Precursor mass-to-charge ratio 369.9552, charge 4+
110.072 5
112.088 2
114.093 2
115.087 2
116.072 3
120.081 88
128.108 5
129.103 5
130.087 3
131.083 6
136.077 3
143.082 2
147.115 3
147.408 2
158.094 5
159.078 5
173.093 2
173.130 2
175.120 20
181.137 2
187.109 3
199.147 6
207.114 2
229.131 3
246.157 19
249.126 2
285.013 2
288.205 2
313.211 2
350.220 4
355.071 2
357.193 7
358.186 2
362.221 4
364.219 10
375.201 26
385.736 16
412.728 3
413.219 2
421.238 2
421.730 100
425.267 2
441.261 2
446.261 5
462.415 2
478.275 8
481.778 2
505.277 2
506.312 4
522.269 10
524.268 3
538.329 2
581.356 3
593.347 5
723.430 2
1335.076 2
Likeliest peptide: RRLTAEDLFEAR
Est. probability: 99%
PTMs: none | Backbone bonds with an ion: 7 of 11 | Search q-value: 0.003 | From protein: Plectin (PLEC, Q15149) | Protein positions: 3782-3793 | Neutral mass: 1475.792 Da | Stretches of unproven order: L3-E6
Assignments:
m/z 175.120: y1
m/z 246.157: y2
m/z 375.201: y3
m/z 522.269: y4
m/z 313.211: b2
m/z 364.219: b6^2
m/z 421.730: b7^2
m/z 478.275: b8^2
m/z 158.094: y1-NH3
m/z 229.131: y2-NH3
m/z 357.193: y3-H2O
m/z 581.356: b5-NH3
m/z 412.728: b7-H2O^2
m/z 413.219: b7-NH3^2
m/z 173.093: TA internal
m/z 112.088: imm. R-NH3
m/z 120.081: imm. F

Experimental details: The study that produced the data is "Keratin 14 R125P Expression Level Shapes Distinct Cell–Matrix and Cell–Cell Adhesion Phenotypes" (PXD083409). Species: Homo sapiens. The sample: material: integrin adhesion complexes from keratinocytes; time: 72 h culture; extract: DTBP-crosslinked integrin adhesion complex isolation, in-gel trypsin digestion. Proteins were proteolysed with trypsin. Mass spectrometer used: Q Exactive HF.